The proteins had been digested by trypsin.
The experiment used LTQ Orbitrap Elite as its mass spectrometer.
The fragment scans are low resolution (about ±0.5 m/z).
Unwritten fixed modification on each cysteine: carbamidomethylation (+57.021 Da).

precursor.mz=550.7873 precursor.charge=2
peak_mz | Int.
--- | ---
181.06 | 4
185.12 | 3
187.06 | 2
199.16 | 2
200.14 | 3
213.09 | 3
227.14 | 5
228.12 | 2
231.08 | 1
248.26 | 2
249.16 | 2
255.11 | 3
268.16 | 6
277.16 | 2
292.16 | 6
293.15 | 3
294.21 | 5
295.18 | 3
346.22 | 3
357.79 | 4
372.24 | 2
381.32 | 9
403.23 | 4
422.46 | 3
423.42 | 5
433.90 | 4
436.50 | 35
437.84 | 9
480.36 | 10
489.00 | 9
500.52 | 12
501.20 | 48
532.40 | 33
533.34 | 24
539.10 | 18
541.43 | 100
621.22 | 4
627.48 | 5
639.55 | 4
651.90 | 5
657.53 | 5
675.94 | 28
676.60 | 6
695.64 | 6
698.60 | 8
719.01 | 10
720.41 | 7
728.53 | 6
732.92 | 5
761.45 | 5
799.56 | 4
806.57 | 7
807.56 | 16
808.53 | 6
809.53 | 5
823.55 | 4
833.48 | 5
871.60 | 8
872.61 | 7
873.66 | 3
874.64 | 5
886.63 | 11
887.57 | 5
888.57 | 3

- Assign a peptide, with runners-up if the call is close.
  GDETFAVLSR[+6.0201], probability 99%

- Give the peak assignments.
  181.06 is y1 | 268.16 is y2 | 381.32 is y3 | 480.36 is y4 | 698.60 is y6 | 799.56 is y7 | 403.23 is b4 | 621.22 is b6 | 720.41 is b7 | 833.48 is b8 | 532.40 is b5-H2O | 541.43 is precursor-H2O^2+

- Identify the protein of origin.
  5'-nucleotidase domain-containing protein 2 (NT5DC2, Q9H857), residues 247 to 256.

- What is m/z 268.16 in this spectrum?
  m/z 268.16 is assigned as y2, that is, the last 2 residues (SR), charge 1+.